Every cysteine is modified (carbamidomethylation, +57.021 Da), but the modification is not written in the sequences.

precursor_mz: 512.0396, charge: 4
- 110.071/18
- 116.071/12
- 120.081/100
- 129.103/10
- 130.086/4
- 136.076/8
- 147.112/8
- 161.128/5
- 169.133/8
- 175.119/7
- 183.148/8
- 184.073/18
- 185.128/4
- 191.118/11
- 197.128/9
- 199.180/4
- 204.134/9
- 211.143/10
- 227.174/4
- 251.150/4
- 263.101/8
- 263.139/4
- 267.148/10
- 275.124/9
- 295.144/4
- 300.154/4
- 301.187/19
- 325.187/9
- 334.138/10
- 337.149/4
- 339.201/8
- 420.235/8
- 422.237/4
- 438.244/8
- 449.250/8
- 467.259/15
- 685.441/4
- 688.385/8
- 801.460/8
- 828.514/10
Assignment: QGAPLIAFFDALLLHHPGK
Match confidence: 0.90
Other possibilities: none in contention
Chemical formula: C98H149N25O23
Calculated mass: 2044.1258 Da
Error: +1.7 ppm
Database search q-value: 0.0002
From protein: UPF0075 domain-containing protein (NCU06383, Q7S9G4)
Position in protein: 173-191
Measured neutral mass: 2044.129 Da
Order not fixed by the main ion series: Q1-L5, I6-L13, L14-H15
Fragment assignments: H immonium 110.071, F immonium 120.081, y1-H2O 129.103, y1-NH3 130.086, y1 147.112, int(PL-CO) 183.148, int(IA) 185.128, int(LI-CO) 199.180, y2 204.134, int(PL) 211.143, int(LI) 227.174, int(LH) 251.150, int(FD) 263.101, int(FF-CO) 267.148, int(HH) 275.124, int(FF) 295.144, int(DAL) 300.154, y3 301.187, int(FDA) 334.138, b4-NH3 337.149, int(GAPL) 339.201, y4-H2O 420.235, y4 438.244, b5-H2O 449.250, b5 467.259, y6 688.385

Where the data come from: Taxonomy: Neurospora crassa. Cleaved with trypsin. MS instrument: Q Exactive.